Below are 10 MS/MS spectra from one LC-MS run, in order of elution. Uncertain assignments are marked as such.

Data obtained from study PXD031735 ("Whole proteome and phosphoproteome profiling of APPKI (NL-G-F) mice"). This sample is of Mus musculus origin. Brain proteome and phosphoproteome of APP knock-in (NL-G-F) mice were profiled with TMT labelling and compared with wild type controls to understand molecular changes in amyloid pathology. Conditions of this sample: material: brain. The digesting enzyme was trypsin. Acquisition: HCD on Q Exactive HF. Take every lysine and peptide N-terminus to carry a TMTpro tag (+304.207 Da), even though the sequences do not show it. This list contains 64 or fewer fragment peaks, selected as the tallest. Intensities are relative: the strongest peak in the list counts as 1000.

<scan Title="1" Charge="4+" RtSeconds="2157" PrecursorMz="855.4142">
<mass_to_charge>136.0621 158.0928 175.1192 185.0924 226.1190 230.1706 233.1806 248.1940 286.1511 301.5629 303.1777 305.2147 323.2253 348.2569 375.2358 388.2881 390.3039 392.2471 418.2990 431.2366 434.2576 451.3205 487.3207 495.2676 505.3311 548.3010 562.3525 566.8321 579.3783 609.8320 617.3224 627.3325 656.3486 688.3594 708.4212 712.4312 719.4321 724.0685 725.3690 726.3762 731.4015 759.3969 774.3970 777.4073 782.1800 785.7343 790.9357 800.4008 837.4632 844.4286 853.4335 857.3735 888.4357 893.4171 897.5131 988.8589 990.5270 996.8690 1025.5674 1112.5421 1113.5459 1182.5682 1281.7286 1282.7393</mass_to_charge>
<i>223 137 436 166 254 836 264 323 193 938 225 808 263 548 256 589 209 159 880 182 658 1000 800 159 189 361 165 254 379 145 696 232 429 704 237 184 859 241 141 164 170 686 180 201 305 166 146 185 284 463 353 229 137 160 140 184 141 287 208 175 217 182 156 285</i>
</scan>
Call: ENS[+79.9663]AAPSPGRPQS[+79.9663]AS[+79.9663]PAKEEQK
ID confidence: 0.45
Competing matches: ENS[+79.9663]AAPS[+79.9663]PGRPQSAS[+79.9663]PAKEEQK (prob. 0.35); ENS[+79.9663]AAPS[+79.9663]PGRPQS[+79.9663]ASPAKEEQK (prob. 0.10)
Protein's organism: Mus musculus
Fragment matches (best match): 305.2147: cleaved tag | 434.2576: b1 | 451.3205: y1 | 495.2676: int(PSPGR) | 548.3010: b2 | 562.3525: y2-NH3 | 579.3783: y2 | 617.3224: b3-H3PO4 | 627.3325: b10-H3PO4++ | 688.3594: b4-H3PO4 | 708.4212: y3 | 719.4321: y7++ | 759.3969: b5-H3PO4 | 837.4632: y4 | 857.3735: b5

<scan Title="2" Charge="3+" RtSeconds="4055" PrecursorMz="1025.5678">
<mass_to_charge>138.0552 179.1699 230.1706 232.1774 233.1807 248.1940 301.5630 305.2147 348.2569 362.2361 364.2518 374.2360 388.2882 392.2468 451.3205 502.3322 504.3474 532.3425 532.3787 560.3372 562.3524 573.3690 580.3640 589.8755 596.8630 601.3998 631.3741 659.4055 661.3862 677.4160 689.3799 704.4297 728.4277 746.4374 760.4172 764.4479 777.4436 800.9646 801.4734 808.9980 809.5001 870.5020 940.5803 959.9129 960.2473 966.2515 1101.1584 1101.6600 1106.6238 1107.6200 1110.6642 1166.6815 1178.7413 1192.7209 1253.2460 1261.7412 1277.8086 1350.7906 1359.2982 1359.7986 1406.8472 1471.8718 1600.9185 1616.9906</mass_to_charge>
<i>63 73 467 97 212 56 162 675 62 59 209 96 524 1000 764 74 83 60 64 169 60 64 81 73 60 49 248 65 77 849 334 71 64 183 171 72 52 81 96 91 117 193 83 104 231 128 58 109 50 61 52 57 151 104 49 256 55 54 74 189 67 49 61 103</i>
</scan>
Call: SPAEAKS[+79.9663]PIEVKS[+79.9663]PEK isolated at M+1
ID confidence: 0.99
Backbone bonds with an ion: 8 of 15
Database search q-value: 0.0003
Protein's organism: Mus musculus
Fragment matches: 305.2147: cleaved tag | 364.2518: a1 | 392.2468: b1 | 451.3205: y1 | 504.3474: int(AK) | 532.3425: a3 | 532.3787: int(VK) | 560.3372: b3 | 562.3524: y2-H2O | 580.3640: y2 | 589.8755: y5-H3PO4++ | 596.8630: b6++ | 631.3741: b7-H3PO4++ | 659.4055: y3-H2O | 661.3862: a4 | 677.4160: y3 | 689.3799: b4 | 704.4297: int(AEAK) | 746.4374: y4-H3PO4 | 760.4172: b5 | 800.9646: b10-H3PO4++ | 801.4734: b10-H3PO4++ isotope | 808.9980: y9-H3PO4++ | 809.5001: y9-H3PO4++ isotope | 1106.6238: b12-H2O++ | 1178.7413: y5-H3PO4 | 1192.7209: b6 | 1261.7412: b7-H3PO4 | 1277.8086: y6-H3PO4 | 1406.8472: y7-H3PO4 | 1471.8718: b9-H3PO4 | 1600.9185: b10-H3PO4 | 1616.9906: y9-H3PO4

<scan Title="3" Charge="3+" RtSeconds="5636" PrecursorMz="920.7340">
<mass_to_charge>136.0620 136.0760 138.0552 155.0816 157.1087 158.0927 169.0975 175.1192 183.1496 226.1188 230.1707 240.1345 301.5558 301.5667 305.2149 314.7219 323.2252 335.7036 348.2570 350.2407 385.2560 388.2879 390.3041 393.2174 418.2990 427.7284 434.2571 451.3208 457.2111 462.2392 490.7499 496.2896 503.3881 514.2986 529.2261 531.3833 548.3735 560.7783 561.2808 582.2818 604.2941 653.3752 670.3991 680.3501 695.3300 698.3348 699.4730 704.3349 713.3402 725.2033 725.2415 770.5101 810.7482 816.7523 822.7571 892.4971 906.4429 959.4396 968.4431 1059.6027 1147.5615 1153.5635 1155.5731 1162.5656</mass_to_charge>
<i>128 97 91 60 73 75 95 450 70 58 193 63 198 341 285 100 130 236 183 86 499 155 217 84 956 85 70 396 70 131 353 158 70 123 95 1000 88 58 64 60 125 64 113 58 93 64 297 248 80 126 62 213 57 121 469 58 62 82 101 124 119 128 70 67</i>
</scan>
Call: LLPAASSDAES[+79.9663]GTGS[+79.9663]S[+79.9663]DREPIR
ID confidence: 0.25
Competing matches: LLPAASSDAESGT[+79.9663]GS[+79.9663]S[+79.9663]DREPIR (prob. 0.15); LLPAAS[+79.9663]S[+79.9663]DAESGTGSS[+79.9663]DREPIR (prob. 0.15); LLPAASSDAES[+79.9663]GT[+79.9663]GSS[+79.9663]DREPIR (prob. 0.10)
Fragment matches (best match): 157.1087: y1-H2O | 158.0927: y1-NH3 | 169.0975: int(PA) | 175.1192: y1 | 240.1345: int(PAA) | 305.2149: cleaved tag | 335.7036: y5++ | 385.2560: y3 | 390.3041: a1 | 393.2174: y6++ | 418.2990: b1 | 427.7284: y7-H3PO4++ | 496.2896: y4-H2O | 503.3881: a2 | 514.2986: y4 | 529.2261: int(PAASSD) | 531.3833: b2 | 653.3752: y5-NH3 | 670.3991: y5 | 699.4730: b4 | 770.5101: b5 | 1059.6027: b8

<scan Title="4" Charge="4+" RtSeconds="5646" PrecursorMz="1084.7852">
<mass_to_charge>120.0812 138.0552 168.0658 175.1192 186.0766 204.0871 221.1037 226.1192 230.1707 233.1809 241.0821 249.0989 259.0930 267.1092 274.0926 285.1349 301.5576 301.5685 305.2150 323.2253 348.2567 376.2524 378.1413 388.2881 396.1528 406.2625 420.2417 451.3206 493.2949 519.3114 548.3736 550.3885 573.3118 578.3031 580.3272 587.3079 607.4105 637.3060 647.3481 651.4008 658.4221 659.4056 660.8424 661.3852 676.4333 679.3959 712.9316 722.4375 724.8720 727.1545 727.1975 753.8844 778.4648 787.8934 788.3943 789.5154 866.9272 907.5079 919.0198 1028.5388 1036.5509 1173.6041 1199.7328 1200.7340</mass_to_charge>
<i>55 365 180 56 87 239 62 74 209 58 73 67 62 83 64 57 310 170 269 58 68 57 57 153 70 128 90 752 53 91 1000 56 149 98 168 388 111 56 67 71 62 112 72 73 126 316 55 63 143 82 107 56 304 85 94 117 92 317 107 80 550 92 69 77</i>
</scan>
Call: TSSVVEEHFQGS[+79.9663]ASPTEAATPAAGDRS[+79.9663]PALEIQPK isolated at M+2
ID confidence: 0.50
Competing matches: TSSVVEEHFQGSAS[+79.9663]PTEAATPAAGDRS[+79.9663]PALEIQPK isolated at M+2 (prob. 0.30); TSSVVEEHFQGS[+79.9663]ASPTEAAT[+79.9663]PAAGDRSPALEIQPK isolated at M+2 (prob. 0.05)
Protein's organism: Mus musculus
Fragment matches (best match): 120.0812: Imm-F | 226.1192: int(QP) | 241.0821: int(EE-H2O) | 249.0989: int(EH-H2O) | 259.0930: int(EE) | 267.1092: int(EH) | 285.1349: int(HF) | 305.2150: cleaved tag | 378.1413: int(EEH-H2O) | 396.1528: int(EEH) | 406.2625: b1 | 451.3206: y1 | 493.2949: b2 | 548.3736: y2 | 578.3031: b8-H2O++ | 580.3272: b3 | 587.3079: b8++ | 651.4008: a4 | 658.4221: y3-H2O | 659.4056: y3-NH3 | 660.8424: b9++ | 661.3852: b4-H2O | 676.4333: y3 | 679.3959: b4 | 712.9316: y10-H3PO4++ | 724.8720: b10++ | 778.4648: b5 | 787.8934: b12-H3PO4++ | 788.3943: b12-H3PO4++ isotope | 789.5154: y4 | 866.9272: b14-H3PO4++ | 907.5079: b6 | 1036.5509: b7 | 1173.6041: b8 | 1199.7328: y8 | 1200.7340: y8 isotope

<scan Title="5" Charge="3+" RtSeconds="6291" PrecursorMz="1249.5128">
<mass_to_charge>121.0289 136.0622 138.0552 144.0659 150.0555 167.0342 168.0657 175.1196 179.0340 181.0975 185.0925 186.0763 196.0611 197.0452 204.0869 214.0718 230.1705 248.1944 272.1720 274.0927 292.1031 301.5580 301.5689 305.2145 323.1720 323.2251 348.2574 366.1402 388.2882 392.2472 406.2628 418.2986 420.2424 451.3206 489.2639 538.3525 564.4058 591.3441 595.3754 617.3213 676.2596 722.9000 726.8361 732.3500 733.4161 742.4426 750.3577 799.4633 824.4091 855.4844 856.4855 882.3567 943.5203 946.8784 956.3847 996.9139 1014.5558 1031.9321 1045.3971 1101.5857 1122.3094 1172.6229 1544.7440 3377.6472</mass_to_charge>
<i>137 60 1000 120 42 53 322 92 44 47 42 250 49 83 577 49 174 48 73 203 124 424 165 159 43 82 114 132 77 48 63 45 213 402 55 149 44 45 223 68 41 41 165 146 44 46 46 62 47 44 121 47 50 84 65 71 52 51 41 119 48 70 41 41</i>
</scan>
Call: DS[+79.9663]QDT[+79.9663]S[+79.9663]AEQSDHDDEVASLASASGGFGSK
ID confidence: 0.20
Competing matches: DS[+79.9663]QDTS[+79.9663]AEQS[+79.9663]DHDDEVASLASASGGFGSK (prob. 0.15); DS[+79.9663]QDT[+79.9663]SAEQS[+79.9663]DHDDEVASLASASGGFGSK (prob. 0.15); DS[+79.9663]QDTS[+79.9663]AEQSDHDDEVAS[+79.9663]LASASGGFGSK (prob. 0.15)
Fragment matches (best match): 305.2145: cleaved tag | 392.2472: a1 | 420.2424: b1 | 451.3206: y1 | 489.2639: b2-H3PO4 | 538.3525: y2 | 595.3754: y3 | 617.3213: b3-H3PO4 | 732.3500: b4-H3PO4 | 742.4426: y4 | 799.4633: y5 | 856.4855: y6 | 943.5203: y7 | 1014.5558: y8 | 1101.5857: y9 | 1172.6229: y10

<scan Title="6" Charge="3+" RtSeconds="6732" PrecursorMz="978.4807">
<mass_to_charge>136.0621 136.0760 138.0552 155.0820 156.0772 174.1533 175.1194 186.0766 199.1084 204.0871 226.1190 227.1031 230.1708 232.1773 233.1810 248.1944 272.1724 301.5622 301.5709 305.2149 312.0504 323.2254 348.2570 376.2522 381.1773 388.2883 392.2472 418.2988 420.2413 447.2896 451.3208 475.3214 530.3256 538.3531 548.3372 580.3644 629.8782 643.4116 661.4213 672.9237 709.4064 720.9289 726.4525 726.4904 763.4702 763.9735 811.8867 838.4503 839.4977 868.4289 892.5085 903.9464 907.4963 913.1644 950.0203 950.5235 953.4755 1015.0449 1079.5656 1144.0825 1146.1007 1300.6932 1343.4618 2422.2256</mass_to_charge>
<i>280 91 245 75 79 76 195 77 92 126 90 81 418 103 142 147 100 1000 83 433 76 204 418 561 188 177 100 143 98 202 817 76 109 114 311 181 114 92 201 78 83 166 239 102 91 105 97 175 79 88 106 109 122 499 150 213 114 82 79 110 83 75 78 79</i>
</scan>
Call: AATIT[+79.9663]GTLSRIS[+79.9663]LNDDEEEK isolated at M+2
ID confidence: 0.45
Competing matches: AATITGT[+79.9663]LSRIS[+79.9663]LNDDEEEK isolated at M+2 (prob. 0.25); AATITGTLS[+79.9663]RIS[+79.9663]LNDDEEEK isolated at M+2 (prob. 0.10); AATIT[+79.9663]GT[+79.9663]LSRISLNDDEEEK isolated at M+2 (prob. 0.05)
Fragment matches (best match): 305.2149: cleaved tag | 348.2570: a1 | 376.2522: b1 | 447.2896: b2 | 451.3208: y1 | 530.3256: b3-H2O | 548.3372: b3 | 580.3644: y2 | 629.8782: b10-H3PO4++ | 643.4116: b4-H2O | 661.4213: b4 | 709.4064: y3 | 838.4503: y4 | 953.4755: y5

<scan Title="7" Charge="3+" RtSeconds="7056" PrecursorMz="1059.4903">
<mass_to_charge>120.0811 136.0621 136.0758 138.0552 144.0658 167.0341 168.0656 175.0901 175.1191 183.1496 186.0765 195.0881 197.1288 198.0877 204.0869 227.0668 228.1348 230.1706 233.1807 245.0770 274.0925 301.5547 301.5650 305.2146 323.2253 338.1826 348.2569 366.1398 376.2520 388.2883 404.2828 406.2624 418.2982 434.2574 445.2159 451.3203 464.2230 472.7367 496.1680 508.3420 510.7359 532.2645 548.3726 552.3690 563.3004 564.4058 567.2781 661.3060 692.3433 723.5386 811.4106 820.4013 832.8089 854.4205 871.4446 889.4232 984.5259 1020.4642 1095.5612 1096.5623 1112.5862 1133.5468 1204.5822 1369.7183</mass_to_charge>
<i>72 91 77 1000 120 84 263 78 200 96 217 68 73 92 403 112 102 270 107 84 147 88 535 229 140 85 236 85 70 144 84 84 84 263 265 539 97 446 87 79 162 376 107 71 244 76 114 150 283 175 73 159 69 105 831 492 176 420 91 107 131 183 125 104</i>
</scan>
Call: EEEQS[+79.9663]MLAMEDEGTVQLPLEGHYR isolated at M+1
ID confidence: 0.90
Backbone bonds with an ion: 12 of 23
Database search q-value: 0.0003
Protein's organism: Mus musculus
Fragment matches: 136.0758: Imm-Y | 175.1191: y1 | 305.2146: cleaved tag | 338.1826: y2 | 406.2624: a1 | 434.2574: b1 | 532.2645: y4 | 563.3004: b2 | 661.3060: y5 | 692.3433: b3 | 820.4013: b4 | 854.4205: y7-NH3 | 871.4446: y7 | 889.4232: b5-H3PO4 | 984.5259: y8 | 1020.4642: b6-H3PO4 | 1095.5612: y9-NH3 | 1096.5623: y9-NH3 isotope | 1112.5862: y9 | 1133.5468: b7-H3PO4 | 1204.5822: b8-H3PO4 | 1369.7183: y12

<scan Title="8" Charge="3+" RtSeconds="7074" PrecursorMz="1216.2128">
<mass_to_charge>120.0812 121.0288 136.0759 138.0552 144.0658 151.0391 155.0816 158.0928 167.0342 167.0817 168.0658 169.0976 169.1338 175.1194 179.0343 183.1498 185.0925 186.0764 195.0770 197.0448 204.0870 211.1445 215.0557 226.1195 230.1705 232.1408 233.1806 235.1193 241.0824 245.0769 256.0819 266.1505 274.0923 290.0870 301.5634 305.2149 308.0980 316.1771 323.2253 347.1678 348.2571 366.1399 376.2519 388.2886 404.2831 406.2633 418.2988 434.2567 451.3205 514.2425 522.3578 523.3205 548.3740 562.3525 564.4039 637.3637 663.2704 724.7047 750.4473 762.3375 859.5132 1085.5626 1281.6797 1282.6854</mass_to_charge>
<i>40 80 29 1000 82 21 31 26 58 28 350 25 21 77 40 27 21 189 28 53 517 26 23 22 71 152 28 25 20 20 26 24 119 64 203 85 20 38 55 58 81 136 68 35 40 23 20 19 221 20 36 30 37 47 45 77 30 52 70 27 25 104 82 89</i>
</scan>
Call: AFNLHS[+79.9663]LSSESEDDT[+79.9663]EHPVPIIVSNDDGR isolated at M+2
ID confidence: 0.15
Competing matches: AFNLHS[+79.9663]LSSES[+79.9663]EDDTEHPVPIIVSNDDGR isolated at M+2 (prob. 0.15); AFNLHS[+79.9663]LSS[+79.9663]ESEDDTEHPVPIIVSNDDGR isolated at M+2 (prob. 0.15); AFNLHS[+79.9663]LS[+79.9663]SESEDDTEHPVPIIVSNDDGR isolated at M+2 (prob. 0.15)
Fragment matches (best match): 120.0812: Imm-F | 158.0928: y1-NH3 | 175.1194: y1 | 232.1408: y2 | 305.2149: cleaved tag | 347.1678: y3 | 348.2571: a1 | 376.2519: b1 | 523.3205: b2 | 637.3637: b3 | 663.2704: y6 | 750.4473: b4 | 762.3375: y7 | 1085.5626: y10 | 1281.6797: y12 | 1282.6854: y12 isotope

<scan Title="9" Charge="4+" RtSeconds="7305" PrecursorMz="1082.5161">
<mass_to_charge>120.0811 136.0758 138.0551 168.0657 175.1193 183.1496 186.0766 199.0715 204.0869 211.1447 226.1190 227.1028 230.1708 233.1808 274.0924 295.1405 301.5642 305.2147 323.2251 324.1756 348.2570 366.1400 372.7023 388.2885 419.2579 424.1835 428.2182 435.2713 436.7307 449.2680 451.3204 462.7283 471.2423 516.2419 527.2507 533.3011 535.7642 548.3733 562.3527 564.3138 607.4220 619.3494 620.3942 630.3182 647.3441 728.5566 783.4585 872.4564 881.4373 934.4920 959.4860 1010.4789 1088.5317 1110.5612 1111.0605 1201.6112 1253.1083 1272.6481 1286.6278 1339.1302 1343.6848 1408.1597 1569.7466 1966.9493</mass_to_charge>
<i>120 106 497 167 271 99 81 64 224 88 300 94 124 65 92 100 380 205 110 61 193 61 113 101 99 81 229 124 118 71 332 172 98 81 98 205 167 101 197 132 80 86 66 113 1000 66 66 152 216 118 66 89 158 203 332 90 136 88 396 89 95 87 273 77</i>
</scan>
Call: NNNPQSELAAAHGDSES[+79.9663]PRHFIPADYLESTEEFIR isolated at M+1
ID confidence: 0.80
Competing matches: NNNPQSELAAAHGDS[+79.9663]ESPRHFIPADYLESTEEFIR isolated at M+1 (prob. 0.10)
Protein's organism: Mus musculus
Fragment matches (best match): 120.0811: Imm-F | 136.0758: Imm-Y | 175.1193: y1 | 183.1496: int(IP-CO) | 211.1447: int(IP) | 226.1190: int(PQ) | 305.2147: cleaved tag | 419.2579: b1 | 435.2713: y3 | 533.3011: b2 | 564.3138: y4 | 619.3494: a3 | 630.3182: b3-NH3 | 647.3441: b3 | 872.4564: b5 | 881.4373: y7 | 959.4860: b6 | 1010.4789: y8 | 1088.5317: b7 | 1110.5612: y18++ | 1111.0605: y18++ isotope | 1201.6112: b8 | 1253.1083: y21-H3PO4++ | 1272.6481: b9 | 1286.6278: y10 | 1339.1302: y23-H3PO4++ | 1343.6848: b10 | 1569.7466: y13 | 1966.9493: y16

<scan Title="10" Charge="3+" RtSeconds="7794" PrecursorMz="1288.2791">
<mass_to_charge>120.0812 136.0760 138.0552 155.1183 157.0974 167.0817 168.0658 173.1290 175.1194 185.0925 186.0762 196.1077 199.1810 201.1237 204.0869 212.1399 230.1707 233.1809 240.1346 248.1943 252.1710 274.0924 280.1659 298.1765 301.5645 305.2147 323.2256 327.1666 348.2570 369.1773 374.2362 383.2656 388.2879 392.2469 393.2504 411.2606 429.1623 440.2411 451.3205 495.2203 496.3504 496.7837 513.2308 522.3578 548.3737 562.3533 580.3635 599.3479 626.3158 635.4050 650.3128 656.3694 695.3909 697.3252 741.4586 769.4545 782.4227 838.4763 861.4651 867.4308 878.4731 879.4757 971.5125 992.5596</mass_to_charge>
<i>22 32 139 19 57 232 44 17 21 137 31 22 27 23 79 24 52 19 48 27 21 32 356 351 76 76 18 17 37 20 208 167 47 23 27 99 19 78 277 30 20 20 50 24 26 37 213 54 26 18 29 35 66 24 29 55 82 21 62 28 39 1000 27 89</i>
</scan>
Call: S[+79.9663]PQGLSDTGYSSDGISGSLGEIPS[+79.9663]LIPSDEK isolated at M+1
ID confidence: 0.25
Competing matches: S[+79.9663]PQGLSDTGYSSDGISGS[+79.9663]LGEIPSLIPSDEK isolated at M+1 (prob. 0.15); S[+79.9663]PQGLSDTGYSSDGIS[+79.9663]GSLGEIPSLIPSDEK isolated at M+1 (prob. 0.15); S[+79.9663]PQGLSDTGYSS[+79.9663]DGISGSLGEIPSLIPSDEK isolated at M+1 (prob. 0.10)
Fragment matches (best match): 136.0760: Imm-Y | 157.0974: int(PS-CO) | 167.0817: int(PS-H2O) | 173.1290: int(LS-CO) | 185.0925: int(PS) | 201.1237: int(LS) | 280.1659: int(IPS-H2O) | 298.1765: int(IPS) | 305.2147: cleaved tag | 411.2606: int(LIPS) | 429.1623: int(PSDE) | 440.2411: y5++ | 451.3205: y1 | 496.7837: y6++ | 562.3533: y2-H2O | 580.3635: y2 | 599.3479: b3-H3PO4 | 656.3694: b4-H3PO4 | 695.3909: y3 | 697.3252: b3 | 769.4545: b5-H3PO4 | 782.4227: y4 | 861.4651: y5-H2O | 867.4308: b5 | 879.4757: y5 | 971.5125: b7-H3PO4 | 992.5596: y6